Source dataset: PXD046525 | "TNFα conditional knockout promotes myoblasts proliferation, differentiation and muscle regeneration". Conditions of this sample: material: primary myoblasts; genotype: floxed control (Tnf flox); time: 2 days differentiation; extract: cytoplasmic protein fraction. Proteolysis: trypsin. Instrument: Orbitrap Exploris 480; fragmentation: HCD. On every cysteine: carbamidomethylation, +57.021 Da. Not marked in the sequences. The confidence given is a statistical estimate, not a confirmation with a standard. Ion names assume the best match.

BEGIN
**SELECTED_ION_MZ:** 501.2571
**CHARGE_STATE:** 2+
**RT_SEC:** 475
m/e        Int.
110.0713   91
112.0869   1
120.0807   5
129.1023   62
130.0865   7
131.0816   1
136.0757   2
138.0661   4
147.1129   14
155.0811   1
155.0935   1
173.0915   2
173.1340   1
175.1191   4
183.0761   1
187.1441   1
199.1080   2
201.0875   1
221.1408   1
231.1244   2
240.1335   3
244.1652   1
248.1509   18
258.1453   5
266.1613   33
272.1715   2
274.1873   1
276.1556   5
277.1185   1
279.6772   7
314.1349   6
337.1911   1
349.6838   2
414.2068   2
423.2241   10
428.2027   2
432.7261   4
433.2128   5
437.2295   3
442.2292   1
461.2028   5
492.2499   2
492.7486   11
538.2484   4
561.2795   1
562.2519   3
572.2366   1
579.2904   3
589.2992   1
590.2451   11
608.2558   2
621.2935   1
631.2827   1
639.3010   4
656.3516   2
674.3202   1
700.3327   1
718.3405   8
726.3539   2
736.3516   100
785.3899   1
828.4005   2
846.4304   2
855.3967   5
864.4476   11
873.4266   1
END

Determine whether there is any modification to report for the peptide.
No, there is none to report.

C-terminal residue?
Lysine, written K.

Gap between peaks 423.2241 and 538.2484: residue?
Measured gap 115.0243 versus residue mass 115.0269: a match to aspartate (D).

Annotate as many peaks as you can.
110.07: imm H; 120.08: imm F; 129.10: y1-H2O; 130.09: y1-NH3; 147.11: y1; 199.11: PT internal; 248.15: b2-H2O; 258.15: y2-H2O; 266.16: b2; 276.16: y2; 277.12: FE internal; 314.13: PTD internal; 423.22: y3; 428.20: b7²⁺; 432.73: y7²⁺; 442.23: KPTD internal; 461.20: PTDF internal; 492.25: prec-H2O²⁺; 492.75: prec-NH3²⁺; 538.25: y4; 561.28: b5-H2O; 579.29: b5; 590.25: PTDFE internal; 621.29: y5-H2O; 639.30: y5; 718.34: y6-H2O; 726.35: b6; 736.35: y6; 846.43: y7-H2O; 855.40: b7; 864.45: y7

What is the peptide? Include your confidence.
HKPTDFEK
P(correct): 99%
Next best: none found

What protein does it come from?
Protein FAM162A (Fam162a, Q9D6U8), residues 62 to 69.

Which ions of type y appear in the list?
y1, y2, y3, y4, y5, y6 and y7.

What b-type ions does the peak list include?
b2, b5, b6 and b7.

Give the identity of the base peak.
The peak at m/z 736.3516 is assigned to y6, which represents the last 6 residues (PTDFEK), charge 1+.